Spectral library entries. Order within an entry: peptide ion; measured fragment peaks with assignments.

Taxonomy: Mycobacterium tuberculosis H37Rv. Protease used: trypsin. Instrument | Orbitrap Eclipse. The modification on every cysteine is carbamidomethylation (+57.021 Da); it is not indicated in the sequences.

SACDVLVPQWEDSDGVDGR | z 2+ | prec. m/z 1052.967
mz 110.034 intensity 1
mz 133.043 intensity 3 immonium C(cam)
mz 144.776 intensity 2
mz 147.604 intensity 2
mz 151.173 intensity 3
mz 151.283 intensity 4
mz 152.677 intensity 2
mz 153.054 intensity 2
mz 167.629 intensity 2
mz 175.119 intensity 3 y1
mz 181.667 intensity 8
mz 185.165 intensity 4 int(VL-CO)
mz 188.434 intensity 2
mz 213.160 intensity 3 int(VL)
mz 232.140 intensity 24 y2
mz 276.065 intensity 13 int(CD)
mz 319.110 intensity 5 b3
mz 328.188 intensity 5 int(DVL)
mz 347.100 intensity 5
mz 375.135 intensity 13 int(CDV)
mz 416.126 intensity 5 b4-H2O
mz 434.134 intensity 19 b4
mz 468.244 intensity 4
mz 487.202 intensity 4
mz 488.216 intensity 4 int(CDVL)
mz 503.259 intensity 32 y5
mz 505.211 intensity 7 a5
mz 506.206 intensity 3
mz 509.697 intensity 3
mz 515.193 intensity 16 b5-H2O
mz 529.212 intensity 4
mz 531.260 intensity 4
mz 533.203 intensity 17 b5
mz 535.201 intensity 3
mz 537.265 intensity 3
mz 587.252 intensity 6
mz 628.276 intensity 14 b6-H2O
mz 646.289 intensity 21 b6
mz 705.320 intensity 20 y7
mz 727.348 intensity 5 b7-H2O
mz 745.362 intensity 5 b7
mz 792.607 intensity 3
mz 820.350 intensity 4 y8
mz 1021.034 intensity 4
mz 1129.440 intensity 4
mz 1135.479 intensity 6 y10
mz 1343.572 intensity 8 y12-NH3
mz 1360.578 intensity 100 y12
mz 1459.644 intensity 9 y13
mz 1573.728 intensity 5
Probability: 99%

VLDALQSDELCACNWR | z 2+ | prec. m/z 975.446
mz 120.081 intensity 4
mz 157.134 intensity 4 int(AL-CO)
mz 175.118 intensity 12 y1
mz 181.659 intensity 11
mz 185.128 intensity 4 int(AL)
mz 185.164 intensity 20 a2
mz 187.071 intensity 5 int(DA)
mz 213.160 intensity 15 b2
mz 216.098 intensity 4 int(QS)
mz 228.134 intensity 8
mz 229.118 intensity 4 int(LD)
mz 239.139 intensity 6
mz 242.150 intensity 8 int(LQ)
mz 244.165 intensity 4
mz 300.156 intensity 32 int(LDA)
mz 313.186 intensity 4 int(ALQ)
mz 328.187 intensity 44 b3
mz 361.200 intensity 7 y2
mz 367.234 intensity 5
mz 371.186 intensity 5
mz 371.230 intensity 9 a4
mz 385.246 intensity 7
mz 399.225 intensity 42 b4
mz 413.240 intensity 12 int(LDAL)
mz 428.216 intensity 5 int(DALQ)
mz 466.303 intensity 4
mz 467.292 intensity 5
mz 475.242 intensity 11 y3
mz 484.314 intensity 9 a5
mz 512.309 intensity 13 b5
mz 527.282 intensity 4
mz 547.300 intensity 4
mz 556.228 intensity 7
mz 618.248 intensity 5 y4-NH3
mz 635.272 intensity 20 y4
mz 640.366 intensity 5 b6
mz 684.360 intensity 5
mz 700.328 intensity 4
mz 706.311 intensity 29 y5
mz 710.790 intensity 4 y11-H2O++
mz 755.407 intensity 4
mz 866.341 intensity 45 y6
mz 870.429 intensity 5
mz 888.933 intensity 4
mz 943.540 intensity 14
mz 969.471 intensity 5
mz 971.465 intensity 5 b9
mz 979.424 intensity 34 y7
mz 1077.554 intensity 4
mz 1090.458 intensity 5 y8-H2O
mz 1091.435 intensity 5 y8-NH3
mz 1108.465 intensity 30 y8
mz 1141.539 intensity 11
mz 1142.556 intensity 4
mz 1163.622 intensity 4
mz 1164.621 intensity 6
mz 1223.492 intensity 43 y9
mz 1288.606 intensity 12
mz 1293.509 intensity 5 y10-NH3
mz 1310.527 intensity 100 y10
mz 1420.571 intensity 10 y11-H2O
mz 1421.572 intensity 17 y11-NH3
mz 1438.586 intensity 43 y11
mz 1551.678 intensity 8 y12
Probability: 99%

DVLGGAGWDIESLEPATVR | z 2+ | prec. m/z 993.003
mz 136.075 intensity 8
mz 159.091 intensity 5 immonium W
mz 175.118 intensity 12 y1
mz 181.661 intensity 8
mz 187.107 intensity 24 a2
mz 201.123 intensity 4 int(SL)
mz 215.103 intensity 19 b2
mz 227.103 intensity 4 int(EP)
mz 228.133 intensity 4 int(LGG)
mz 271.179 intensity 5
mz 274.188 intensity 5 y2
mz 298.176 intensity 6
mz 299.171 intensity 4 int(LGGA)
mz 301.113 intensity 5
mz 326.171 intensity 6
mz 328.188 intensity 7 b3
mz 359.136 intensity 9 int(GWD)
mz 396.187 intensity 5
mz 401.194 intensity 5
mz 429.192 intensity 5
mz 430.173 intensity 4 int(AGWD)
mz 442.229 intensity 4 b5
mz 453.207 intensity 5
mz 468.246 intensity 5
mz 513.266 intensity 7 b6
mz 514.276 intensity 4
mz 526.207 intensity 5
mz 526.297 intensity 8 y5-NH3
mz 542.288 intensity 5
mz 543.326 intensity 100 y5
mz 544.223 intensity 8
mz 570.287 intensity 9 b7
mz 601.274 intensity 4
mz 602.300 intensity 8
mz 648.350 intensity 6
mz 657.303 intensity 9
mz 672.367 intensity 32 y6
mz 738.357 intensity 4 b8-H2O
mz 742.388 intensity 4
mz 756.366 intensity 7 b8
mz 785.453 intensity 17 y7
mz 853.393 intensity 4
mz 857.411 intensity 4
mz 871.394 intensity 5 b9
mz 872.484 intensity 50 y8
mz 907.971 intensity 5
mz 972.022 intensity 26
mz 983.513 intensity 7 y9-H2O
mz 984.500 intensity 8
mz 1001.526 intensity 66 y9
mz 1021.563 intensity 5
mz 1106.536 intensity 4
mz 1114.610 intensity 47 y10
mz 1184.636 intensity 7
mz 1203.591 intensity 10
mz 1211.618 intensity 5 y11-H2O
mz 1229.638 intensity 70 y11
mz 1276.186 intensity 4
mz 1299.681 intensity 6
mz 1415.720 intensity 14 y12
mz 1472.740 intensity 33 y13
mz 1543.774 intensity 5 y14
mz 1600.774 intensity 5
mz 1657.830 intensity 8 y16
Probability: 99%